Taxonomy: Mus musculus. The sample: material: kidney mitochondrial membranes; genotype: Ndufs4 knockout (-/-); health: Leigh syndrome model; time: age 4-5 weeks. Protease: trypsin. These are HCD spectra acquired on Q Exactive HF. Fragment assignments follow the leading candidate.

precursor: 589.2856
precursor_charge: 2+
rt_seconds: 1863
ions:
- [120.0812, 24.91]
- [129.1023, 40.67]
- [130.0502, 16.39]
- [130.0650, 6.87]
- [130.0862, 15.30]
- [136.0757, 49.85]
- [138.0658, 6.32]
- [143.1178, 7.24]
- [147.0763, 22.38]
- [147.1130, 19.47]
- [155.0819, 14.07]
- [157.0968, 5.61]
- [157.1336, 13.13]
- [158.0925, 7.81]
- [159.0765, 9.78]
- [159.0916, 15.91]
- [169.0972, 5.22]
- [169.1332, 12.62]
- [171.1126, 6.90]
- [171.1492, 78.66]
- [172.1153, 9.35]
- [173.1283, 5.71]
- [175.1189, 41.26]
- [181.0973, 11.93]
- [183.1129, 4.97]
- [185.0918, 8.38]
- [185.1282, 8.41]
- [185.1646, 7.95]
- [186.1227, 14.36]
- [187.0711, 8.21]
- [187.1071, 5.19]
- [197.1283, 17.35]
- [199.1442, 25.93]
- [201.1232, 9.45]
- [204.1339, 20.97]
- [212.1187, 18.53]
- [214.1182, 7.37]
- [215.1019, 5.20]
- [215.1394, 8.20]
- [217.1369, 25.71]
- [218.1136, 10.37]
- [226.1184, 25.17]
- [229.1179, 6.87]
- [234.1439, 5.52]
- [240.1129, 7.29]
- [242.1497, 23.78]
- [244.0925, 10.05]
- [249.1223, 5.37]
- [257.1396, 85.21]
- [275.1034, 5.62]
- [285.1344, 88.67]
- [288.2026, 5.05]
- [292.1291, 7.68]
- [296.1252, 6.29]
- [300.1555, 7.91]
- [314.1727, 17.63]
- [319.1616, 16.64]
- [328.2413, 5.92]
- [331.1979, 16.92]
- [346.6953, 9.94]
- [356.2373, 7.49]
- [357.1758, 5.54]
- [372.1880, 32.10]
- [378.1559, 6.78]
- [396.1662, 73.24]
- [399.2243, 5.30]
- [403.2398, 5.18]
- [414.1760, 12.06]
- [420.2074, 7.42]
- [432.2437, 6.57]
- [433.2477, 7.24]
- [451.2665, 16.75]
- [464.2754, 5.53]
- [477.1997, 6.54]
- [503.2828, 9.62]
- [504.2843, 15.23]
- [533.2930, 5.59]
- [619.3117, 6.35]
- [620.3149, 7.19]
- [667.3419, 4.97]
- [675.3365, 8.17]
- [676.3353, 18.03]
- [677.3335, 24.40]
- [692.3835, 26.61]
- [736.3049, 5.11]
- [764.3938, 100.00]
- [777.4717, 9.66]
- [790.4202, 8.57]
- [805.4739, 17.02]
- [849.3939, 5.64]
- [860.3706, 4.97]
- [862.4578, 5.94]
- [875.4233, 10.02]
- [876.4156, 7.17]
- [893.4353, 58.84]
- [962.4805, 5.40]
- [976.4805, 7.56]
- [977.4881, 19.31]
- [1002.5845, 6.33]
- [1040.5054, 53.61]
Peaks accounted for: y1 = 175.1189, y2 = 288.2026, y3 = 451.2665, y5 = 667.3419, y6 = 764.3938, y7 = 893.4353, y8 = 1040.5054, b2 = 285.1344, b3 = 414.1760, y1-NH3 = 158.0925, y7-H2O = 875.4233, y7-NH3 = 876.4156, b3-H2O = 396.1662, a2 = 257.1396, int PSEY = 477.1997, immonium F = 120.0812, immonium Y = 136.0757
Proposed peptides:
#1 HFEPSEYIR (0.99)
Chemical formula: C54H76N14O16 | Calculated monoisotopic mass: 1176.5564 Da | Mass error: +0.2 ppm | Explained intensity: 39% | Cleavages seen: 7 of 8 | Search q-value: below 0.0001 | From protein: Aconitate hydratase, mitochondrial (Aco2, Q99KI0) | Neutral mass: 1176.557 Da | Termini: one end was not made by the enzyme | Order not shown by the fragments: S5-E6